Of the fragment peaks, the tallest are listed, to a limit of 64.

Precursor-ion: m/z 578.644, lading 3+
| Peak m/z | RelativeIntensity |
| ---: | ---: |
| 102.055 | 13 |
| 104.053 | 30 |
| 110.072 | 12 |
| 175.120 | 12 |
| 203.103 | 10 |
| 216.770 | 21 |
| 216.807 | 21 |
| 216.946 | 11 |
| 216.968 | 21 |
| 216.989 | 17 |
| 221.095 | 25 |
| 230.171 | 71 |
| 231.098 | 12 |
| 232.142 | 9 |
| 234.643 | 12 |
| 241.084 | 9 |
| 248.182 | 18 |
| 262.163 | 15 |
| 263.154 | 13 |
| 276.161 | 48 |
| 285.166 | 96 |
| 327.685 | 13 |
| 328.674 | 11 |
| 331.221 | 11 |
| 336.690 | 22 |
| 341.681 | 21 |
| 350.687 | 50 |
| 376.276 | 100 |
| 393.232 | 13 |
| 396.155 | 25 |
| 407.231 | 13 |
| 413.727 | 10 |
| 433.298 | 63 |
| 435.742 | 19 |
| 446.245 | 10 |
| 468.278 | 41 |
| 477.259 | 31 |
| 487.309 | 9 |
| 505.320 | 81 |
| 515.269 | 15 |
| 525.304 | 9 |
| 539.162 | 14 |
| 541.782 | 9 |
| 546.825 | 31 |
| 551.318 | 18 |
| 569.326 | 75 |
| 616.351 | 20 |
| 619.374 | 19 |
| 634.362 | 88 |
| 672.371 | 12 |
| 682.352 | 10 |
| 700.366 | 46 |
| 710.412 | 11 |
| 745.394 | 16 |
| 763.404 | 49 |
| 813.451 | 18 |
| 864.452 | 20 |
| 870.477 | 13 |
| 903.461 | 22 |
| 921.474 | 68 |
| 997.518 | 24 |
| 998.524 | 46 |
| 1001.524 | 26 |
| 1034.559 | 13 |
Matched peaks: y1 +K(tmt) at 376.276; y2 +E at 505.320; y3 +E at 634.362; y4 +E at 763.404; y5 +T at 864.452; y6 +G at 921.474; y7 +L at 1034.559; b1 +(tmt)-T at 331.221; b2 +H at 468.278; b2++ at 234.643; b3 +T at 569.326; b3++ at 285.166; b4 +M at 700.366; b4++ at 350.687; b5 +L at 813.451; b5++ at 407.231; b6 +G at 870.477; b6++ at 435.742; y2-H2O at 487.309; y3-H2O at 616.351; y4-H2O at 745.394; y6-H2O at 903.461; b3-H2O at 551.318; b3-H2O++ at 276.161; b4-H2O at 682.352; b4-H2O++ at 341.681; b7-H2O++ at 477.259; b8-H2O++ at 541.782; a4 at 672.371; internal TE-CO at 203.103; internal TE at 231.098; Imm-E at 102.055; Imm-M at 104.053; Imm-H at 110.072; whole tag at 230.171
Call: (tmt)-THTMLGTEEEK(tmt) (very high)
Theoretical neutral mass: 1732.9071 Da
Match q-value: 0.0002
Observed mass: 1732.910 Da

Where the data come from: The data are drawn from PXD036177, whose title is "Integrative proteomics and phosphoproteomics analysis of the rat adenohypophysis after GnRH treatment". Source organism: Rattus norvegicus. Sample conditions: material: adenohypophysis; multiplexed conditions: negative control and GnRH (gonadorelin) treated. The enzyme used for digestion was trypsin. How were the spectra acquired? On Q Exactive HF, using HCD.